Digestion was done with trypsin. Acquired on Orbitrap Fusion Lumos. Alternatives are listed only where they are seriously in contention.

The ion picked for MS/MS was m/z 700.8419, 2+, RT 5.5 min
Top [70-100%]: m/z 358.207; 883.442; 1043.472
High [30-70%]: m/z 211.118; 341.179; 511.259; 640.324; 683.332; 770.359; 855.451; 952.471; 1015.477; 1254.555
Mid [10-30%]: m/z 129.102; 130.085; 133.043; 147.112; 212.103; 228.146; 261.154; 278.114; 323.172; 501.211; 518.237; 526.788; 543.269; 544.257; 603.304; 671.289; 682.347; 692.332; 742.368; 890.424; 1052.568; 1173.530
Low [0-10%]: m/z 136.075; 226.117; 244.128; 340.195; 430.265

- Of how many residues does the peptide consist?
  Residue count: 12.

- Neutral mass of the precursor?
  It comes to 1399.669 Da, via (m/z − 1.00728) × 2.

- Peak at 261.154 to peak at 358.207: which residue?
  The spacing of 97.053 matches proline (P), whose residue mass is 97.053.

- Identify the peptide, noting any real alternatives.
  1. ARPADC(cam)VLC(cam)PNK (very high, 99%)

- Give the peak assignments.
  129.10 -> y1-H2O | 130.09 -> y1-NH3 | 133.04 -> C(cam) immonium | 147.11 -> y1 | 211.12 -> b2-NH3 | 212.10 -> int(PN) | 228.15 -> b2 | 244.13 -> y2-NH3 | 261.15 -> y2 | 340.20 -> y3-H2O | 341.18 -> y3-NH3 | 358.21 -> y3 | 501.21 -> y4-NH3 | 511.26 -> b5 | 518.24 -> y4 | 671.29 -> b6 | 692.33 -> parent-NH3 2+ | 742.37 -> a7 | 770.36 -> b7 | 855.45 -> a8 | 883.44 -> b8 | 890.42 -> y7 | 1015.48 -> a9 | 1043.47 -> b9 | 1173.53 -> y10 | 1254.56 -> b11

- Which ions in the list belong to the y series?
  y1, y2, y3, y4, y7 and y10.

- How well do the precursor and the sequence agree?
  Calculated m/z: 700.8423; error: -0.6 ppm.

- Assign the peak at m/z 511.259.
  The ion observed at m/z 511.259 is b5. It represents the first 5 residues (ARPAD), charge 1+.

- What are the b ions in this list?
  b2, b5, b6, b7, b8, b9 and b11.